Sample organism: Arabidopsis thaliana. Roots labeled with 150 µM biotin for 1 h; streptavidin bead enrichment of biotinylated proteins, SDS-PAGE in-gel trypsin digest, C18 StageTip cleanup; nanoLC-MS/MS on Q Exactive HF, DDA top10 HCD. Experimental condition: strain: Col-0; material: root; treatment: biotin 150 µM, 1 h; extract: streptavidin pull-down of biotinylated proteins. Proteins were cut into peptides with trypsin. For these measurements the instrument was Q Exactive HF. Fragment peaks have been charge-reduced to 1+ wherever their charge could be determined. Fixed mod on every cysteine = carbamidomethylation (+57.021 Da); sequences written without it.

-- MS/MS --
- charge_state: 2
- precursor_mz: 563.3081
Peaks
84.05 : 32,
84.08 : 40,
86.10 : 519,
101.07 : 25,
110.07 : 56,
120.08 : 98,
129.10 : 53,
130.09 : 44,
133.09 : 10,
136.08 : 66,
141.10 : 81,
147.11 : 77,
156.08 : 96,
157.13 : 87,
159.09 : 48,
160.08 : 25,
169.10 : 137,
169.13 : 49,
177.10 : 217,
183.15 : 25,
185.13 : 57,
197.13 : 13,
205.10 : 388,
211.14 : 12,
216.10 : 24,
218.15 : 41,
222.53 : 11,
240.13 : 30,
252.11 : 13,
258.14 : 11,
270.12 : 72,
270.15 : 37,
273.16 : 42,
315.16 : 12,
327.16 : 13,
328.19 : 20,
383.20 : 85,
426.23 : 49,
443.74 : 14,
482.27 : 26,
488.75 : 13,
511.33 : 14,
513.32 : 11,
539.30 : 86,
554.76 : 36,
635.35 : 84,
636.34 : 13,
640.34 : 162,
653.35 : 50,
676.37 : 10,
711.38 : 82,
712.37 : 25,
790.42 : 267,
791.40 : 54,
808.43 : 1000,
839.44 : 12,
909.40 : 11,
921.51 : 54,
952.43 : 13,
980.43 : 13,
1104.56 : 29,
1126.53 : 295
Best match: GFLPATGVLNH
Conf.: 99%
Precursor error: +3.4 ppm
Share of listed intensity explained: 72%
Bond coverage: 9 of 10
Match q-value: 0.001
Precursor neutral mass: 1124.602 Da
Termini: one end was not made by the enzyme
Stretches of unproven order: G1-F2
Peak labels: 156.08 (y1+); 270.12 (y2+); 383.20 (y3+); 482.27 (y4+); 539.30 (y5+); 270.15 (y5++); 640.34 (y6+); 711.38 (y7+); 808.43 (y8+); 921.51 (y9+); 205.10 (b2+); 252.11 (y2-H2O+); 790.42 (y8-H2O+); 791.40 (y8-NH3+); 177.10 (a2+); 141.10 (internal-PA-CO); 169.10 (internal-PA); 183.15 (internal-LP-CO); 211.14 (internal-LP); 240.13 (internal-TGV-H2O); 258.14 (internal-TGV); 327.16 (internal-PATG); 426.23 (internal-PATGV); 86.10 (imm(L/I)); 110.07 (imm(H)); 120.08 (imm(F))